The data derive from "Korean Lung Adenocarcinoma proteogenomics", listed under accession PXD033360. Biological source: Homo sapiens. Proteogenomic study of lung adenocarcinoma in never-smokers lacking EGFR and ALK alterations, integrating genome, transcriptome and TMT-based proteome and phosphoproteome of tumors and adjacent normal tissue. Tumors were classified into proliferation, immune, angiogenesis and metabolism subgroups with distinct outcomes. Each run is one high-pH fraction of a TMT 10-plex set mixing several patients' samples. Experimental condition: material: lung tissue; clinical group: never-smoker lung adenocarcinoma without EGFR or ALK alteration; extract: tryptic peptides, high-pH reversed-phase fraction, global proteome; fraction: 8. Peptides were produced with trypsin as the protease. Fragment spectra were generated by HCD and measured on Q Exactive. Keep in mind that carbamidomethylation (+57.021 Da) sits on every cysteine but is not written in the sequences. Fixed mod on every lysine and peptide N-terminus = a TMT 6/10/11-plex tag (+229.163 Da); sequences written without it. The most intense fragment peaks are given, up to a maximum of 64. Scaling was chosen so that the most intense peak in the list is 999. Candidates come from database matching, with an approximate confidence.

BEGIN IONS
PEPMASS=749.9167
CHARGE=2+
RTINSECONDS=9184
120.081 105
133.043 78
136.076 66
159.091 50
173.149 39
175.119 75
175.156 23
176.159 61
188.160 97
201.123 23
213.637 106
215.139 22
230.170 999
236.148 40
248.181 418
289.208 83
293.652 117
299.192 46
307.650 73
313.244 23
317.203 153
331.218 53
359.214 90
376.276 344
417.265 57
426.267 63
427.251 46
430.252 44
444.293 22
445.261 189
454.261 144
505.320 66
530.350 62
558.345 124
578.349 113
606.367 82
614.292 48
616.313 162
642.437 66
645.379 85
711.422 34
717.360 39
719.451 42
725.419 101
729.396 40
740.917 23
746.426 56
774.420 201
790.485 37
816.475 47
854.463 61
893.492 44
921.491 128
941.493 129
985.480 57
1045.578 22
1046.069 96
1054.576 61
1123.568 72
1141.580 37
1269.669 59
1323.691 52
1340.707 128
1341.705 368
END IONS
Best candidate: SQLSEFW[Oxidation]K
Assignment confidence: 0.90
Competing matches: n/a
Elemental formula: C64[13C]8H109N13[15N]2O19; Precursor error: -3.0 ppm; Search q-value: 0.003; Source protein: Cathepsin E (CTSE, P14091); Species: Homo sapiens; Order not shown by the fragments: none
Marked peaks: 120.081 Imm-F, 159.091 Imm-W, 230.170 tag ion, 289.208 a1, 317.203 b1, 376.276 y1, 417.265 a2, 427.251 b2-H2O, 445.261 b2, 530.350 a3, 558.345 b3, 578.349 y2, 645.379 b4, 725.419 y3, 740.917 prec-H2O^2, 746.426 a5, 774.420 b5, 854.463 y4, 893.492 a6, 921.491 b6, 941.493 y5, 1054.576 y6, 1123.568 b7